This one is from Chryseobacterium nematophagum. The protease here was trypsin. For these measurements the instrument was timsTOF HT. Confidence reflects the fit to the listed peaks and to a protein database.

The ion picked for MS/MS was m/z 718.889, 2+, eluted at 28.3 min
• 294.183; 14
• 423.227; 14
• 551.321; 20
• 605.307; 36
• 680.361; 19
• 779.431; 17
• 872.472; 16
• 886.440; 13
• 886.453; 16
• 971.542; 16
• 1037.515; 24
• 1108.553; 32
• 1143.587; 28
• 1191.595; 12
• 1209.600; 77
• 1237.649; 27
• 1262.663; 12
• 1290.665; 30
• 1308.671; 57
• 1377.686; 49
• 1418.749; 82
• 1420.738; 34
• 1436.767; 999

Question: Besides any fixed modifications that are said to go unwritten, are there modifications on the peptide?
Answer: No modifications to list.

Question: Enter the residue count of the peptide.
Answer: The peptide is 12 residues long.

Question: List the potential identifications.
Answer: KVTAEEVEKEFK
Assignment confidence: confident, 99%
Close rivals: none in contention

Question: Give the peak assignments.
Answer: 294.183 is y2, 423.227 is y3, 551.321 is y4, 605.307 is y10++, 680.361 is y5, 779.431 is y6, 886.453 is b8, 1037.515 is y8, 1108.553 is y9, 1143.587 is b10, 1191.595 is y10-H2O, 1209.600 is y10, 1262.663 is a11, 1290.665 is b11, 1308.671 is y11, 1436.767 is precursor

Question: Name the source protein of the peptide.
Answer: OmpA family protein (D1632_04170, A0A3M7LHT4), residues 341 to 352 (shared; other genes: 1).

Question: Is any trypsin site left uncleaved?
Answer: Yes; the enzyme missed 2, after K1 and K9.

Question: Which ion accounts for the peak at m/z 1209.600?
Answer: The annotation at m/z 1209.600 is y10, which stands for the last 10 residues (TAEEVEKEFK), charge 1+.